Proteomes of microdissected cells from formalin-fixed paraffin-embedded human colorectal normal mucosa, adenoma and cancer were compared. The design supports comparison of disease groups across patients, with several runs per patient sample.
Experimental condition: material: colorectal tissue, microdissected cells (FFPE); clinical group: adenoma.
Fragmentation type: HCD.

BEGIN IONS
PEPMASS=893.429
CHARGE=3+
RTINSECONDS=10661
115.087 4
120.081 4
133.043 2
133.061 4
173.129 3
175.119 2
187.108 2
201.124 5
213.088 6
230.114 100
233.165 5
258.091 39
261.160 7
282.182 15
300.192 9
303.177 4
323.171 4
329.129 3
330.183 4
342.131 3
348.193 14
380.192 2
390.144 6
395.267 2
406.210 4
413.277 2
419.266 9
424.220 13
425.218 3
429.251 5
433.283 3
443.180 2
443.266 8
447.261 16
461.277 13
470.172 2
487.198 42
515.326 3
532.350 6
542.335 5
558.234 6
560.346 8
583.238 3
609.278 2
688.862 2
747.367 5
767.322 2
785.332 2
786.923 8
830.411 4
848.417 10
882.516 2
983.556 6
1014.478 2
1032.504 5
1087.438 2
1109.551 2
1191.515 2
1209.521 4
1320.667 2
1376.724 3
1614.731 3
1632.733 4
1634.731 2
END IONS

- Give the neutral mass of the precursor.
  2677.265 Da, the result of (m/z minus 1.00728) times 3.

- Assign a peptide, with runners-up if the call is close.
  VSLFIPPQTPPETPSPDETSAPC(+57.02)PN
Confidence: 0.99

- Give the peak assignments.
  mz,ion
133.061,y1
230.114,y2
390.144,y3
487.198,y4
558.234,y5
1087.438,y10
187.108,b2
300.192,b3
447.261,b4
560.346,b5
882.516,b8
983.556,b9
213.088,y2-NH3
470.172,y4-NH3
282.182,b3-H2O
429.251,b4-H2O
542.335,b5-H2O
419.266,a4
532.350,a5
173.129,int. SL-CO
201.124,int. SL
233.165,int. LF-CO
258.091,int. PC(+57.02)
261.160,int. LF
323.171,int. PPQ
329.129,int. APC(+57.02)
330.183,int. SLF-H2O
342.131,int. PDE
348.193,int. SLF
424.220,int. PPQT
443.180,int. PDET
461.277,int. SLFI
120.081,imm(F)
133.043,imm(C(cam))

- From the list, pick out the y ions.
  y1, y2, y3, y4, y5 and y10.